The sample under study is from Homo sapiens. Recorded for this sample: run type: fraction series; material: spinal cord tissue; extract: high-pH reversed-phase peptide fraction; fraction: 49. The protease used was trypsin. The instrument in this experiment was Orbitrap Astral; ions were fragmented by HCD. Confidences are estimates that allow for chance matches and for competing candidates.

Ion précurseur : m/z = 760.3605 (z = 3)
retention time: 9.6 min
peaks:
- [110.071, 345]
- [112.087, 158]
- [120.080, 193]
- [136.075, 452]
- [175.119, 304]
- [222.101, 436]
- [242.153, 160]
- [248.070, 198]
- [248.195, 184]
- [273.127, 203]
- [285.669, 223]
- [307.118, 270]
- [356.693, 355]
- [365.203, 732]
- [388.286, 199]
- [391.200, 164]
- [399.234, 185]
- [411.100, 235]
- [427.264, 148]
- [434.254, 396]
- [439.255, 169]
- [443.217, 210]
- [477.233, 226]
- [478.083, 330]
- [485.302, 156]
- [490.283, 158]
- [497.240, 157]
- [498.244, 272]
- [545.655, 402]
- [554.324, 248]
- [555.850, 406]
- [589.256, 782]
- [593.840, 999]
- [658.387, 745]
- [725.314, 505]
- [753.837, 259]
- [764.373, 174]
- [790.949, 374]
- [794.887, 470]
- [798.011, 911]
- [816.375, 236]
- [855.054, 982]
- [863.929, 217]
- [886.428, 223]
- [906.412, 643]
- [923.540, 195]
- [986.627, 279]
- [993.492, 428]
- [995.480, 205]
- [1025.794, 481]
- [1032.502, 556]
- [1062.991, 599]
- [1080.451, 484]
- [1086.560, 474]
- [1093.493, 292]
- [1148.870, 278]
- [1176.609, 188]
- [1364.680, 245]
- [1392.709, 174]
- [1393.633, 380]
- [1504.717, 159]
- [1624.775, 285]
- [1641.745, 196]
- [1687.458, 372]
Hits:
- [TMTpro]-EWHEC[Carbamidomethyl]MTLDDLEQLR (probable, 90%)
Modified residues: a TMTpro tag on the N-terminus and carbamidomethylation on C5
Elemental formula: C91[13C]7H152N24[15N]2O32S2
Monoisotopic mass: 2278.0683 Da
Intensity explained: 18%
Bonds covered: 6 of 14
Protein: DNA ligase 4 (LIG4, P49917)
Fragment assignments:
110.071	immonium H
112.087	immonium R-NH3
175.119	y1
399.234	y3-NH3
434.254	b1
589.256	b6(2+)
658.387	y5
753.837	b9(2+)
886.428	b4
1393.633	y11
1641.745	y13-H2O